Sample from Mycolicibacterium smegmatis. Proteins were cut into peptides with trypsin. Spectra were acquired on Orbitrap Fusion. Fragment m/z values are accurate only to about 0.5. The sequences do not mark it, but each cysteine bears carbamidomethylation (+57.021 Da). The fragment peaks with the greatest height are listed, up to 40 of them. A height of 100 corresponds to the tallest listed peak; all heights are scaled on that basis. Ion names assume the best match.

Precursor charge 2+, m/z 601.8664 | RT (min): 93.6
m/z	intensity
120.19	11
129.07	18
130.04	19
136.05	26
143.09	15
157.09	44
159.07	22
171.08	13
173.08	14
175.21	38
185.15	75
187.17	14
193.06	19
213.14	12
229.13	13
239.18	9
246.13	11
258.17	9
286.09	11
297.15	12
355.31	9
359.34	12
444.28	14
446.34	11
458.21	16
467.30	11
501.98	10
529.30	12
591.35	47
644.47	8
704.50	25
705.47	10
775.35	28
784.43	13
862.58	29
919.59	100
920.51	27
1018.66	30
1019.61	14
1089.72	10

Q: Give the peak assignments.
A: {"175.21": "y1 +R", "444.28": "y4 +GLV", "591.35": "y5 +F", "704.50": "y6 +L", "862.58": "y8 +SA", "919.59": "y9 +G", "1018.66": "y10 +V", "1089.72": "y11 +A", "185.15": "b2 +LA", "157.09": "a2", "120.19": "imm(F)", "705.47": "y6 13C", "920.51": "y9 13C", "1019.61": "y10 13C"}

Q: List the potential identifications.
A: {"LAVGSALFGLVR": "99%"}

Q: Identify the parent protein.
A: UPF0246 protein (MSMEI_3419, I7G302), residues 108 to 119.